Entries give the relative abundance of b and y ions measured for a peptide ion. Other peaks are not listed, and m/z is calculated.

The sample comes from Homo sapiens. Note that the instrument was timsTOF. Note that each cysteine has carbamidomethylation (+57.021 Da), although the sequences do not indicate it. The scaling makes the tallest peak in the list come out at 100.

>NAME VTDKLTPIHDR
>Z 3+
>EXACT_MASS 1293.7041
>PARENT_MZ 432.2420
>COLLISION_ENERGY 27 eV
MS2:
mz=201.1234 int=7 "b_2"
mz=290.1459 int=21 "y_2"
mz=319.1745 int=22 "y_5^2"
mz=369.6983 int=18 "y_6^2"
mz=378.2185 int=41 "b_7^2"
mz=427.2048 int=62 "y_3"
mz=434.7606 int=11 "b_8^2"
mz=490.2878 int=24 "y_8^2"
mz=540.2889 int=25 "y_4"
mz=547.8013 int=22 "y_9^2"
mz=557.3293 int=17 "b_5"
mz=598.3251 int=32 "y_10^2"
mz=637.3416 int=100 "y_5"
mz=658.3770 int=15 "b_6"
mz=738.3893 int=81 "y_6"
mz=755.4298 int=10 "b_7"
mz=851.4734 int=38 "y_7"
mz=979.5684 int=17 "y_8"

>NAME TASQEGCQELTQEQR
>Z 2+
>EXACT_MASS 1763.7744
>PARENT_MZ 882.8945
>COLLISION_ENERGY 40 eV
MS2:
mz=303.1775 int=100 "y_2"
mz=388.1827 int=35 "b_4"
mz=432.2201 int=30 "y_3"
mz=517.2253 int=42 "b_5"
mz=560.2787 int=26 "y_4"
mz=574.2467 int=59 "b_6"
mz=661.3264 int=13 "y_5"
mz=774.4105 int=42 "y_6"
mz=903.4531 int=30 "y_7"
mz=991.3785 int=13 "b_9"
mz=1031.5116 int=21 "y_8"
mz=1104.4626 int=26 "b_10"
mz=1191.5422 int=59 "y_9"
mz=1248.5637 int=5 "y_10"
mz=1377.6063 int=38 "y_11"

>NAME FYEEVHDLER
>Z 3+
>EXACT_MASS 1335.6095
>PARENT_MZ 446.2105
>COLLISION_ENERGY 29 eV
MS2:
mz=335.1694 int=66 "y_5^2"
mz=417.2456 int=100 "y_3"
mz=449.2249 int=23 "y_7^2"
mz=513.7462 int=34 "y_8^2"
mz=532.2725 int=47 "y_4"
mz=595.2778 int=33 "y_9^2"
mz=669.3315 int=78 "y_5"
mz=768.3999 int=13 "y_6"
mz=897.4424 int=25 "y_7"
mz=1026.4851 int=20 "y_8"